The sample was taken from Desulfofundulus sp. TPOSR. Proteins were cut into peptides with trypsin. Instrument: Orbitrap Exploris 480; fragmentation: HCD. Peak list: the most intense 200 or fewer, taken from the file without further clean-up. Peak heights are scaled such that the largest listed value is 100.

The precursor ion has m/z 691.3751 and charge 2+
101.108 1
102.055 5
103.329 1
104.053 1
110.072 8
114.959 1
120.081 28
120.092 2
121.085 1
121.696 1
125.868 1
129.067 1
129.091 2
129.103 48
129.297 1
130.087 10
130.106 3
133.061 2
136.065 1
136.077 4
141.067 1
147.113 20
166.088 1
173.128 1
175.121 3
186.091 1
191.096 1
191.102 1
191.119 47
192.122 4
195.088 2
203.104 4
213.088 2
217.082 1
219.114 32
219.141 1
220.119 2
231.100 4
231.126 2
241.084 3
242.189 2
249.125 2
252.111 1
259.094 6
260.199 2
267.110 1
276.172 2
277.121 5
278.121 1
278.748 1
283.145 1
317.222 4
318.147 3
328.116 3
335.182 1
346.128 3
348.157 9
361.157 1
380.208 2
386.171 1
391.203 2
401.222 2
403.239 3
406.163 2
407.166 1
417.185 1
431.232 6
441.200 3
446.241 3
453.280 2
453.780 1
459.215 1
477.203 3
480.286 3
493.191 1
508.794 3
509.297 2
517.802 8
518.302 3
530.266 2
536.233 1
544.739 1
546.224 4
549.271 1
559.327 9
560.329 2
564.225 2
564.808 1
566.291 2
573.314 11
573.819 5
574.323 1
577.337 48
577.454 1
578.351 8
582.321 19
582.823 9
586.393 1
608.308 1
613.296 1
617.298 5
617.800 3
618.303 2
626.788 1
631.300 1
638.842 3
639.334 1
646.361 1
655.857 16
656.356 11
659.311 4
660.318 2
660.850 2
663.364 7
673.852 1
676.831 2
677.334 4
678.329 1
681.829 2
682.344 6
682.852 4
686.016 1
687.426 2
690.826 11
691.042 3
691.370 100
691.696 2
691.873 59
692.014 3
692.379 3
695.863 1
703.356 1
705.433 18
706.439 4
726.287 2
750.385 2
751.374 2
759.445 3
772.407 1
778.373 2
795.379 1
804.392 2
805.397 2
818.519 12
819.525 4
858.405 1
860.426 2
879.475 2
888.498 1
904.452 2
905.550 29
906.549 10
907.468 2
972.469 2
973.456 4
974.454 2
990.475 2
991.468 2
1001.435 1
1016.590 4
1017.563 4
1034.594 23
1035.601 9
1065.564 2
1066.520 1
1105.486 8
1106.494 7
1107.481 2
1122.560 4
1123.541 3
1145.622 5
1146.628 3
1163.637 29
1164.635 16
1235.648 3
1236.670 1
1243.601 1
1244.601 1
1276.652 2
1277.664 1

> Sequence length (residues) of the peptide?
Its length is 12 residues.

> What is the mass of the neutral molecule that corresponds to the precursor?
The m/z less the proton mass (1.00728), all multiplied by 2, is 1380.736 Da.

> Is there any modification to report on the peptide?
No modification to report.

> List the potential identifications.
AFEESLKPYGIK (confidence 99%)

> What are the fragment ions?
y1-H2O at 129.103, y5 at 577.337, a2 at 191.119, b2 at 219.114, y10 at 1163.637, y8 at 905.550, imm F at 120.081, y9 at 1034.594, y1 at 147.113, y10²⁺ at 582.321, y6 at 705.433, y10 M+1 at 1164.635, y11²⁺ at 655.857, y7 at 818.519, y10-H2O²⁺ at 573.314, y11²⁺ M+1 at 656.356, y1-NH3 at 130.087, y8 M+1 at 906.549, y10²⁺ M+1 at 582.823, y9 M+1 at 1035.601, b3 at 348.157, y9²⁺ at 517.802, int. EE at 259.094, int. PYGI at 431.232, int. FE at 277.121, y10-H2O²⁺ M+1 at 573.819, y10-H2O at 1145.622, imm E at 102.055, imm Y at 136.077, y3 at 317.222, int. EE-CO at 231.100, a2 M+1 at 192.122, b10 at 1122.560, y7 M+1 at 819.525, y6 M+1 at 706.439, b5-H2O at 546.224, b6-H2O at 659.311, y9-NH3 at 1017.563, y9-H2O at 1016.590, b4 at 477.203, y9-H2O²⁺ at 508.794, int. EES at 346.128, int. PYG at 318.147, b11 at 1235.648, y10-H2O M+1 at 1146.628, y9²⁺ M+1 at 518.302, y4 at 480.286, y1-H2O M+1 at 130.106, int. EES-H2O at 328.116, int. EE-H2O at 241.084, int. KPYG at 446.241, y8²⁺ at 453.280, y2 at 260.199, int. FEE at 406.163, b2 M+1 at 220.119, b6-H2O M+1 at 660.318, int. FE-CO at 249.125, y9-H2O²⁺ M+1 at 509.297, y2-H2O at 242.189, imm F M+1 at 121.085, y10-H2O²⁺ M+2 at 574.323, y8²⁺ M+1 at 453.780, int. FE M+1 at 278.121, imm K at 101.108, int. EESL at 459.215, int. ES at 217.082